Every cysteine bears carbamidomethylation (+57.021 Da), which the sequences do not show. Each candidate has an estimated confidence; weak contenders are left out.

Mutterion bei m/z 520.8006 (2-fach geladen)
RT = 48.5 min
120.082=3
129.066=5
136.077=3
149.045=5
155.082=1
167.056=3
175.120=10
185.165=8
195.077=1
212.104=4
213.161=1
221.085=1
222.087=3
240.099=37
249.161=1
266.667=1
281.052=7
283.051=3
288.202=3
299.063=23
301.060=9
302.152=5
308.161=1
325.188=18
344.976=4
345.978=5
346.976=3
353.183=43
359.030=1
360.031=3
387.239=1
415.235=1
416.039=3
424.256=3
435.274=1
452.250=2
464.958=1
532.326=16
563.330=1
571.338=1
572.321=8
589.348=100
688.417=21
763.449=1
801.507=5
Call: [Gln->pyro-Glu]-QQLVGPFLR (confidence 99%)
PTMs: cyclisation to pyroglutamate on the N-terminus; Molecular formula: C49H77N13O12; Intensity explained: 77%; Species: Homo sapiens; Neutral mass: 1039.587 Da; Order not fixed by the main ion series: Q1-Q2
Fragment matches:
| m/z | ion |
|---|---|
| 175.120 | y1 |
| 288.202 | y2 |
| 435.274 | y3 |
| 532.326 | y4 |
| 266.667 | y4 2+ |
| 589.348 | y5 |
| 688.417 | y6 |
| 801.507 | y7 |
| 240.099 | b2 |
| 353.183 | b3 |
| 452.250 | b4 |
| 572.321 | y5-NH3 |
| 222.087 | b2-H2O |
| 212.104 | a2 |
| 325.188 | a3 |
| 424.256 | a4 |
| 155.082 | int GP |
| 185.165 | int LV-CO |
| 213.161 | int LV |
| 302.152 | int GPF |
| 415.235 | int GPFL |
| 120.082 | immonium F |

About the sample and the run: The material is from Homo sapiens. The protease here was trypsin. Fragmented by HCD.